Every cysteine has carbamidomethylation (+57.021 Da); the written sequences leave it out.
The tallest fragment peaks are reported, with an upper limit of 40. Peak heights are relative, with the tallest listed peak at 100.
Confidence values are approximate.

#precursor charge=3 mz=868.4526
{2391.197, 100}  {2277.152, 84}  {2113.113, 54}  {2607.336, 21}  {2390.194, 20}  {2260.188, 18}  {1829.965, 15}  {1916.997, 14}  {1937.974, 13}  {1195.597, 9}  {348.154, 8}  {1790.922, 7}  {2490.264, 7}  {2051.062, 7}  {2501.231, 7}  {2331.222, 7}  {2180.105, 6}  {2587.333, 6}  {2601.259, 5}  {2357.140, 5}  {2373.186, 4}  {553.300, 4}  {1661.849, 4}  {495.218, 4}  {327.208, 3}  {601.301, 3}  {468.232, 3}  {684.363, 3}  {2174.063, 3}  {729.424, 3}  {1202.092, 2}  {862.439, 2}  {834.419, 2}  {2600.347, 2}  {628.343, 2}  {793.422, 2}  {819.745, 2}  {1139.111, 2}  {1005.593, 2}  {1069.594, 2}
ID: LVNPEIFEYSGVWPKDPFVPAAK - 99%
Intensity explained: 53%; Residues the ladder does not order: Y9-V12, P14-D16, P17-K23
Labelled peaks: 2391.197 -> y21, 2277.152 -> y20, 1937.974 -> y17, 1790.922 -> y16, 2490.264 -> y22, 2051.062 -> y18, 2180.105 -> y19, 2373.186 -> y21-18, 553.300 -> b5, 1661.849 -> y15, 729.424 -> y7, 862.439 -> parent-18(3+), 628.343 -> y11(2+), 1069.594 -> y10

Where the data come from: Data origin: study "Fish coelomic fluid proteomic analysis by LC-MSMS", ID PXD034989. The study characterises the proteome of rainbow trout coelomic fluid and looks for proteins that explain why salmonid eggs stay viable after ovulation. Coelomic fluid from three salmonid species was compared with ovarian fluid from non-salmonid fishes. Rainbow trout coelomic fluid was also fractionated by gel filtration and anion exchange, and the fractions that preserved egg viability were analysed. Proteins were subjected to digestion with trypsin. MS used: timsTOF Pro.